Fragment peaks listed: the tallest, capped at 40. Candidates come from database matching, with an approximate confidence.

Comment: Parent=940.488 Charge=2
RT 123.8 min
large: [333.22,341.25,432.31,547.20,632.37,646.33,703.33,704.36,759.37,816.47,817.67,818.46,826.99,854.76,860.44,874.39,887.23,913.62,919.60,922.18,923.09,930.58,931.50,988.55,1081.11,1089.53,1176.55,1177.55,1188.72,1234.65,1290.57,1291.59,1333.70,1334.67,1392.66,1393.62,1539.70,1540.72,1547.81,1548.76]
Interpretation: NLLFTDSTQTLVDVGEK (confidence 0.99)
Mods: none | Calculated monoisotopic mass: 1878.9575 Da | Cleavages seen: 13 of 16 | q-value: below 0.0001 | Residues whose order the peaks leave open: N1-L2, G15-K17
Identified fragments:
333.22: y3
341.25: b3
432.31: y4
547.20: y5
646.33: y6
759.37: y7
826.99: y15(2+)
860.44: y8
874.39: b8-H2O
931.50: precursor-H2O(2+)
988.55: y9
1089.53: y10
1176.55: y11
1177.55: y11 13C
1234.65: b11
1291.59: y12
1333.70: b12
1334.67: b12 13C
1392.66: y13
1393.62: y13 13C
1539.70: y14
1540.72: y14 13C
1547.81: b14
1548.76: b14 13C

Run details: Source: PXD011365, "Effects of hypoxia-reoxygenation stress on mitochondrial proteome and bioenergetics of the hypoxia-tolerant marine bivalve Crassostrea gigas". Material from Magallana gigas was analysed. Sample details: material: gill mitochondria; extract: phosphoprotein-enriched mitochondrial proteins. Digest: trypsin. The peptide ions were fragmented by CID. Fragment m/z values are accurate only to about 0.5.